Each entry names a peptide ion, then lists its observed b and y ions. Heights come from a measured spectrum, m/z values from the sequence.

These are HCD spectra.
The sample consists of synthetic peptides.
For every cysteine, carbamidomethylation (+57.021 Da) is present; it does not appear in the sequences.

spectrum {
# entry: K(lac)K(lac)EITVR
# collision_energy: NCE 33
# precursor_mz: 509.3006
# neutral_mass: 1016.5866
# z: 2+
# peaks
mz=175.119 | h=17 | ion=y1
mz=274.187 | h=5 | ion=y2
mz=375.235 | h=22 | ion=y3
mz=401.239 | h=17 | ion=b2
mz=409.243 | h=2 | ion=y6++
mz=488.319 | h=26 | ion=y4
mz=530.282 | h=14 | ion=b3
mz=617.362 | h=100 | ion=y5
mz=643.366 | h=3 | ion=b4
mz=744.414 | h=1 | ion=b5
mz=817.478 | h=55 | ion=y6
}

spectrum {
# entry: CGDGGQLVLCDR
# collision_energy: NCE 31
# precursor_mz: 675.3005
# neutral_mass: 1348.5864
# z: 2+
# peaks
mz=175.119 | h=66 | ion=y1
mz=218.059 | h=34 | ion=b2
mz=290.146 | h=18 | ion=y2
mz=333.086 | h=33 | ion=b3
mz=388.210 | h=2 | ion=y6++
mz=390.108 | h=9 | ion=b4
mz=447.129 | h=10 | ion=b5
mz=450.177 | h=57 | ion=y3
mz=452.239 | h=4 | ion=y7++
mz=563.261 | h=100 | ion=y4
mz=566.774 | h=1 | ion=y10++
mz=575.188 | h=9 | ion=b6
mz=662.329 | h=61 | ion=y5
mz=688.272 | h=9 | ion=b7
mz=775.413 | h=59 | ion=y6
mz=787.340 | h=5 | ion=b8
mz=903.472 | h=21 | ion=y7
mz=960.493 | h=22 | ion=y8
mz=1017.515 | h=37 | ion=y9
mz=1132.542 | h=20 | ion=y10
mz=1189.563 | h=9 | ion=y11
}

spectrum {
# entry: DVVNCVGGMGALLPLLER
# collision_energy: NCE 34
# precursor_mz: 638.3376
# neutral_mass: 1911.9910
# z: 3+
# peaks
mz=175.119 | h=19 | ion=y1
mz=215.103 | h=11 | ion=b2
mz=314.171 | h=5 | ion=b3
mz=314.195 | h=18 | ion=y5++
mz=417.246 | h=8 | ion=y3
mz=530.330 | h=8 | ion=y4
mz=627.382 | h=100 | ion=y5
mz=740.466 | h=20 | ion=y6
mz=801.356 | h=4 | ion=b8
mz=853.551 | h=9 | ion=y7
mz=924.588 | h=4 | ion=y8
mz=981.609 | h=9 | ion=y9
mz=989.418 | h=6 | ion=b10
mz=1060.455 | h=6 | ion=b11
mz=1226.693 | h=6 | ion=y12
}

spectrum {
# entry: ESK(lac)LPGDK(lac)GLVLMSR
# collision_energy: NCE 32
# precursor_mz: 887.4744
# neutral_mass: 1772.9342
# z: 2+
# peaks
mz=175.119 | h=4 | ion=y1
mz=262.151 | h=5 | ion=y2
mz=393.191 | h=7 | ion=y3
mz=400.195 | h=8 | ion=b7++
mz=417.198 | h=46 | ion=b3
mz=506.276 | h=8 | ion=y4
mz=530.282 | h=4 | ion=b4
mz=574.311 | h=1 | ion=y10++
mz=605.344 | h=6 | ion=y5
mz=622.837 | h=41 | ion=y11++
mz=627.335 | h=1 | ion=b5
mz=679.379 | h=3 | ion=y12++
mz=684.356 | h=1 | ion=b6
mz=718.428 | h=2 | ion=y6
mz=775.449 | h=9 | ion=y7
mz=799.383 | h=1 | ion=b7
mz=822.953 | h=1 | ion=y14++
mz=975.566 | h=14 | ion=y8
mz=999.499 | h=1 | ion=b8
mz=1056.521 | h=1 | ion=b9
mz=1090.593 | h=2 | ion=y9
mz=1147.614 | h=5 | ion=y10
mz=1244.667 | h=100 | ion=y11
mz=1268.673 | h=1 | ion=b11
mz=1357.751 | h=6 | ion=y12
mz=1557.867 | h=1 | ion=y13
}